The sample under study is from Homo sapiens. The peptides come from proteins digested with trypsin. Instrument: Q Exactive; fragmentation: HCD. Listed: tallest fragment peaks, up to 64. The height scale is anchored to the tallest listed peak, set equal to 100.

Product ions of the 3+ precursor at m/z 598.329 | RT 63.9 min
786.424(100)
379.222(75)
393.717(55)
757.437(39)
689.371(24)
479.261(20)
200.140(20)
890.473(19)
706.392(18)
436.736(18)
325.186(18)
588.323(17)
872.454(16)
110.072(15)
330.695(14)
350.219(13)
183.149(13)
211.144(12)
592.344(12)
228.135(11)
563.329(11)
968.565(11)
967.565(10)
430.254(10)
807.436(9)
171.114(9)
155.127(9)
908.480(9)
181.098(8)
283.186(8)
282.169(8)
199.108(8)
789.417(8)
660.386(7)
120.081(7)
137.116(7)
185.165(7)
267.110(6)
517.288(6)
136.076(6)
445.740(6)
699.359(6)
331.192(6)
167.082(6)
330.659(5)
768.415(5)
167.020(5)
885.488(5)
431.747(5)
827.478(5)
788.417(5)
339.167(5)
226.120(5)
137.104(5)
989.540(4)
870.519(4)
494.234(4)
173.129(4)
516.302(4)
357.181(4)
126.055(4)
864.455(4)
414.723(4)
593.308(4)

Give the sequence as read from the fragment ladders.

The neutral mass is 1791.965 Da for the 3+ precursor at m/z 598.329.

Reading from the C-terminal end, the y series starts at water plus a proton (19.018):
y1 155.127: +136.109 = K(+8.01)
y? 283.186: +128.059 = a gap (could be Q, or A + G, in either order)
y? 430.254: +147.068 = F
y? 517.288: +87.034 = S
y? 588.323: +71.035 = A
y? 689.371: +101.048 = T
y? 786.424: +97.053 = P
y? 885.488: +99.064 = V
Gap between the last y ion and the whole peptide (MH+): 907.48 = a gap (residues unknown)

From a start of one proton (1.007), the b ions read from the N-terminal end:
b? 350.219: +349.212 = a gap (residues unknown)
b? 479.261: +129.042 = E
b? 592.344: +113.083 = L/I
b? 706.392: +114.048 = N
b? 807.436: +101.044 = T
b? 908.480: +101.044 = T

Partial sequence: <gap 349.212>ELNTTVPTASF<gap 128.059>K(+8.01). L is written for L/I.

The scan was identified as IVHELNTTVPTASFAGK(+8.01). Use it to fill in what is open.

349.212: IVH, 349.211 by calculation
128.059: AG, 128.059 by calculation
Whole peptide: calculated 1791.961 Da, measured 1791.965.

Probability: 99%
Fragment matches: 110.072 (imm(H)); 120.081 (imm(F)); 137.116 (y1-H2O); 155.127 (y1); 171.114 (int. PT-CO); 181.098 (int. PT-H2O); 185.165 (a2); 199.108 (int. PT); 200.140 (int. LN-CO); 228.135 (int. LN); 267.110 (int. HE); 283.186 (y3); 350.219 (b3); 393.717 (y8^2); 430.254 (y4); 445.740 (b8-H2O^2); 479.261 (b4); 494.234 (int. HELN); 517.288 (y5); 588.323 (y6); 592.344 (b5); 689.371 (y7); 706.392 (b6); 768.415 (y8-H2O); 786.424 (y8); 807.436 (b7); 885.488 (y9); 890.473 (b8-H2O); 908.480 (b8); 989.540 (b9-H2O)